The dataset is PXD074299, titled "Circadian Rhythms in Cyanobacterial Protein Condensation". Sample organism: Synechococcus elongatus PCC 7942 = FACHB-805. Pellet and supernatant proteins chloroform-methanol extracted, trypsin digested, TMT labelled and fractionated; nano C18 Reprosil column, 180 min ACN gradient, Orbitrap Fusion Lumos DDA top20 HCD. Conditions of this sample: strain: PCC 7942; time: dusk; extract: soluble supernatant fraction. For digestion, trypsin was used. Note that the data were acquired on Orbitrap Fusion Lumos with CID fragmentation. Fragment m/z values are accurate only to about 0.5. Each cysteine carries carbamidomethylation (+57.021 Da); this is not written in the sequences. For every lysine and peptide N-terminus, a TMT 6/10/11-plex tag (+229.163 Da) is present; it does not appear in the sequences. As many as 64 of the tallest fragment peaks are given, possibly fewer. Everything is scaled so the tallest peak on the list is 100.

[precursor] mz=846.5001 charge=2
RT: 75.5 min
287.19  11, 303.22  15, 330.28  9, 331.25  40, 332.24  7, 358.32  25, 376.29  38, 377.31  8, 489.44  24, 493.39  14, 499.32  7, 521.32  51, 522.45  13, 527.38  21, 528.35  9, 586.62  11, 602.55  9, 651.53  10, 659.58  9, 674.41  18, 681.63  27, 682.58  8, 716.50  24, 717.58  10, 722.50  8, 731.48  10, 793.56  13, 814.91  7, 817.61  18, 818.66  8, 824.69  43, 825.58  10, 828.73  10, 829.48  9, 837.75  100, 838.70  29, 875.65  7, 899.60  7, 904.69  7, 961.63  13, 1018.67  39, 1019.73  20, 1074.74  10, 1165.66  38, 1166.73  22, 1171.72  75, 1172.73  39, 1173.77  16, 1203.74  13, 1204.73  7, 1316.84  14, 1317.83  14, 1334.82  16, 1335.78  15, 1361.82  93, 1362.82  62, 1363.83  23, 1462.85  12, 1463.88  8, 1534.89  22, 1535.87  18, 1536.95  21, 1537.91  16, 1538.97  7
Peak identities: y1 376.29, y2 489.44, y3 602.55, y4 659.58, y5 716.50, y6 817.61, y7 904.69, y8 961.63, y9 1018.67, y10 1165.66, y12 1361.82, y12²⁺ 681.63, b1 331.25, b3 527.38, b4 674.41, b5 731.48, b7 875.65, b11 1203.74, b12 1316.84, y1-H2O 358.32, a1 303.22, a3 499.32, prec-H2O²⁺ 837.75, y1 M+1 377.31, b3 M+1 528.35, y5 M+1 717.58, y6 M+1 818.66, y9 M+1 1019.73, y10 M+1 1166.73, b11 M+1 1204.73, b12 M+1 1317.83, y12 M+1 1362.82
Suggested sequence: TPVFGGSTGGLLK (0.90); QYPPAIAAFQK (0.05)
More than one peptide fits the precursor and some of the fragments.
Modified residues: only the fixed ones
Molecular formula: C72[13C]8H132N16[15N]2O21
Backbone bonds with an ion: 11 of 12
Stretches of unproven order: P2-V3